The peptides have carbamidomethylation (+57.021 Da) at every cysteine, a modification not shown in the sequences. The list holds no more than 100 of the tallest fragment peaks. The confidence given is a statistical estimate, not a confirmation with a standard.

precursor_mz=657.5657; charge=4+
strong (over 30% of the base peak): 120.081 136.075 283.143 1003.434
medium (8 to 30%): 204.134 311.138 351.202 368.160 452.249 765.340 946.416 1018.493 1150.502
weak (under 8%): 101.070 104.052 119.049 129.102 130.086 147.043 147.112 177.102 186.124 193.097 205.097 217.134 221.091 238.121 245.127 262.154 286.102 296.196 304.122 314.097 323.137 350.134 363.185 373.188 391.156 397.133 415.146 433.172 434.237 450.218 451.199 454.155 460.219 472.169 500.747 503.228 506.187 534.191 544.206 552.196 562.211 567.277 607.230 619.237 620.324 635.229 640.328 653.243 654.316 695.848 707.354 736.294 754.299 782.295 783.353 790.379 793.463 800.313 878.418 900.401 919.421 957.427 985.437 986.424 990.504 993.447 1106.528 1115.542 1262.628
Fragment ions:
mz,ion
147.112,y(1)
363.185,y(3)
450.218,y(4)
620.324,y(6)
707.354,y(7)
878.418,y(9)
993.447,y(10)
1106.528,y(11)
790.379,b(7)
919.421,b(8)
460.219,b(8)^2
1018.493,b(9)
1115.542,b(10)
1262.628,b(11)
695.848,b(12)^2
129.102,y(1)-H2O
130.086,y(1)-NH3
500.747,b(9)-H2O^2
101.070,imm(Q)
104.052,imm(M)
120.081,imm(F)
Proposed sequence: VELHSHSEVPFQMLDGNSGLSSEK, almost certain
Modified residues: none
Precursor mass error: +0.1 ppm
Explained intensity: 17%
Cleavages seen: 14 of 23
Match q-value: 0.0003

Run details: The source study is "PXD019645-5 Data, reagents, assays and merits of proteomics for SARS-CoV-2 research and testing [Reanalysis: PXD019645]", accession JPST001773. Protein cleavage by trypsin. Acquisition instrument: Orbitrap Fusion Lumos.